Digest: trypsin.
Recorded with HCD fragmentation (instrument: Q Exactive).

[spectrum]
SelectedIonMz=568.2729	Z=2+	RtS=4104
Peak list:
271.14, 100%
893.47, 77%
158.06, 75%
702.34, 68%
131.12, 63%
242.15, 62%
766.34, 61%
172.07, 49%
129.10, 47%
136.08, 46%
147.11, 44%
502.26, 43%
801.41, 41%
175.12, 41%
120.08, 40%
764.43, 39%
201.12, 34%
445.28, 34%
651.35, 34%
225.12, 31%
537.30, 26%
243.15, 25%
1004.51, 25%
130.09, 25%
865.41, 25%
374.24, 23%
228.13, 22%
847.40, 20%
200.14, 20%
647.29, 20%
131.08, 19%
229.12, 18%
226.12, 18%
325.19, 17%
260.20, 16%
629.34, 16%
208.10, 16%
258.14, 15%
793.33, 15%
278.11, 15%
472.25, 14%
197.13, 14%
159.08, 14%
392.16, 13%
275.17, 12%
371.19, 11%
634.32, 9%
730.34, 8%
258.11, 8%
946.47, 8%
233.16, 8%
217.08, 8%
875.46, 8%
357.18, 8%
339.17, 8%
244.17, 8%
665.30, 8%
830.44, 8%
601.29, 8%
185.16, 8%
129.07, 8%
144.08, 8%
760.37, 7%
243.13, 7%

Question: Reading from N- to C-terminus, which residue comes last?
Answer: It is arginine (R).

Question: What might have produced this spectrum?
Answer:
1) (carb)-NLVTEDVM(ox)R (fairly high, 85%)

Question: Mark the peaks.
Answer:
b2	271.14
b1	158.06
y6-CH4SO	702.34
y6	766.34
y7-CH4SO	801.41
y1	175.12
a2	243.15
y7	865.41
y7-H2O	847.40
y4-CH4SO	472.25
y5	665.30
y5-CH4SO	601.29

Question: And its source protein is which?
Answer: Glucose-6-phosphate isomerase (GPI, P06744), residues 58 to 66.

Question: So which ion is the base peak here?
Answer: At m/z 271.14: b2, corresponding to the first 2 residues (NL), charge 1+.